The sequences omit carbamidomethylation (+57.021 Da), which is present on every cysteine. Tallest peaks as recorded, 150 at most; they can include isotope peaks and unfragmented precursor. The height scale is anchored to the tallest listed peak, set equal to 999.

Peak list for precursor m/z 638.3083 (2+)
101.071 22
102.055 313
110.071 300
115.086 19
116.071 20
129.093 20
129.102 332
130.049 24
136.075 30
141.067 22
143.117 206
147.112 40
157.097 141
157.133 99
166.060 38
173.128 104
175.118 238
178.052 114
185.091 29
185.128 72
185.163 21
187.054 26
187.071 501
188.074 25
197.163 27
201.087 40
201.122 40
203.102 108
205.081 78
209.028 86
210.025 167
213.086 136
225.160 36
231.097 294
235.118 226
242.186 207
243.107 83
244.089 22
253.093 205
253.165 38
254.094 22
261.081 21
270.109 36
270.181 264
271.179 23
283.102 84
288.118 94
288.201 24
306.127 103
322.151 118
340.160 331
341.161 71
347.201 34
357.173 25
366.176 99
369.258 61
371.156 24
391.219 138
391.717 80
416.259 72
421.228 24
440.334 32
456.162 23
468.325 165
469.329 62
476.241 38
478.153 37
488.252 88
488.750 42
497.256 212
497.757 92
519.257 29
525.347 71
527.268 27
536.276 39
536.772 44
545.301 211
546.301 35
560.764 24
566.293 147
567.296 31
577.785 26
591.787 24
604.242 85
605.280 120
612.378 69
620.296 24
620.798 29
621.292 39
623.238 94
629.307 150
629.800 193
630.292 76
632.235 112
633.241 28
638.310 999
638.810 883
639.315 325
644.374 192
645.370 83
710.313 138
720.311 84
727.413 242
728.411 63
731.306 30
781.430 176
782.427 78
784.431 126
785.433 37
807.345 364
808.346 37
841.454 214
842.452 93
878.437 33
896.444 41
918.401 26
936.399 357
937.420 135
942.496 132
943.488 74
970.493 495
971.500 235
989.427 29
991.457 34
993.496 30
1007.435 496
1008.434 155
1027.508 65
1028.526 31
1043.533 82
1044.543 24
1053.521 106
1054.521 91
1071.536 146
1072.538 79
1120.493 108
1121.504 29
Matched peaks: 638.31: parent^2 | 638.81: parent^2 iso1 | 187.07: y2-H2O | 970.49: b10 | 639.32: parent^2 iso2 | 102.06: immonium E | 727.41: b7 | 971.50: b10 iso1 | 841.45: b9 | 629.80: parent-NH3^2 | 468.33: b4 | 629.31: parent-H2O^2 | 1071.54: b11 | 942.50: a10 | 784.43: b8 | 1053.52: b11-H2O | 306.13: y3 | 288.12: y3-H2O | 842.45: b9 iso1 | 1054.52: b11-H2O iso1 | 1072.54: b11 iso1 | 205.08: y2 | 525.35: b5 | 612.38: b6 | 728.41: b7 iso1 | 469.33: b4 iso1 | 369.26: b3 | 536.28: b11^2 | 253.17: b2-NH3 | 785.43: b8 iso1 | 440.33: a4 | 527.27: b11-H2O^2 | 188.07: y2-H2O iso1 | 591.79: b12-H2O^2 | 421.23: b9^2
Likeliest peptide: LRVVGSDGGETEG
Reliability: 0.90
Could also be: none found
Modified residues: none | Chemical formula: C51H86N16O22 | Calculated mass: 1274.6103 Da | Precursor error: -6.4 ppm | Intensity explained: 40% | Measured neutral mass: 1274.602 Da | Order not fixed by the main ion series: L1-V3, E12-G13

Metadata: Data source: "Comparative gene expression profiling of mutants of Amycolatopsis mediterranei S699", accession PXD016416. The sample under study is from Amycolatopsis mediterranei S699. Conditions of this sample: material: cells. Cleaved with trypsin. Measured on Q Exactive.